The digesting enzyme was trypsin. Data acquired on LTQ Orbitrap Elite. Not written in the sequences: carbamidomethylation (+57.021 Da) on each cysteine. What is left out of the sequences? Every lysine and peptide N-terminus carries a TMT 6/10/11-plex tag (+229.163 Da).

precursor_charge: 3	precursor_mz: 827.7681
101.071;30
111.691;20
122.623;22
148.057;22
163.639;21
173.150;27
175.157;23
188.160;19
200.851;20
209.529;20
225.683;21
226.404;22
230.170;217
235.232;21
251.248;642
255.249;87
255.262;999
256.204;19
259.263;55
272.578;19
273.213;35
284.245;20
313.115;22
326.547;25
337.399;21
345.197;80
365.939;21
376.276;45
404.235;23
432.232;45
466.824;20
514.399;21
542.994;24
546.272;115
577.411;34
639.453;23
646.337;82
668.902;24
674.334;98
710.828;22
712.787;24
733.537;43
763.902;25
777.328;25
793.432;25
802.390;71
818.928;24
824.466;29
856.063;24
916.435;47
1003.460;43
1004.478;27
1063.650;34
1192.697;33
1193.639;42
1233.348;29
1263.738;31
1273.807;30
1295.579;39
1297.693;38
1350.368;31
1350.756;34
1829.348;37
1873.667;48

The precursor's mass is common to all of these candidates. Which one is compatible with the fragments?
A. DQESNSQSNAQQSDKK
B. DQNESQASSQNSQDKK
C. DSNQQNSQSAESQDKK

The answer is DSNQQNSQSAESQDKK, option C.

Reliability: 99%
Peak identities:
376.276	y1
733.537	y2
1063.650	y5
1192.697	y6
1263.738	y7
1350.756	y8
345.197	b1
432.232	b2
546.272	b3
674.334	b4
802.390	b5
916.435	b6
1003.460	b7
404.235	a2
646.337	a4
101.071	immonium Q
230.170	intact tag